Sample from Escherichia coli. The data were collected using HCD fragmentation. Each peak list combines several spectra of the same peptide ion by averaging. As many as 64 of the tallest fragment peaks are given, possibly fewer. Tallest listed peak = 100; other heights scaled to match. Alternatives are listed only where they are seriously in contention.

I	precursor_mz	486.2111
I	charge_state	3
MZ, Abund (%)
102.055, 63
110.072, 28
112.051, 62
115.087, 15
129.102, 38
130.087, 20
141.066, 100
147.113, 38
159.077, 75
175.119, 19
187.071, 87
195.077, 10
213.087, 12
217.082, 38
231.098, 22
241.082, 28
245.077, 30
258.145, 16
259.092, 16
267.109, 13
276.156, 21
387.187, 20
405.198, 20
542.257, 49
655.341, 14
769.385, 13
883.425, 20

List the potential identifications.
ADEEENNLHEEK
Confidence: very high, 99%

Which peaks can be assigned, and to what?
immonium E 102.055
immonium H 110.072
y1-H2O 129.102
y1-NH3 130.087
y1 147.113
a2 159.077
b2 187.071
DE-CO internal 217.082
EE-CO internal 231.098
EE-H2O internal 241.082
DE internal 245.077
y2-H2O 258.145
EE internal 259.092
HE internal 267.109
y2 276.156
y3-H2O 387.187
y3 405.198
y4 542.257
y5 655.341
y6 769.385
y7 883.425

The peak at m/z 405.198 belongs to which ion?
m/z 405.198 = y3; the last 3 residues (EEK), charge 1+.

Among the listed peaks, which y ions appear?
y1, y2, y3, y4, y5, y6 and y7.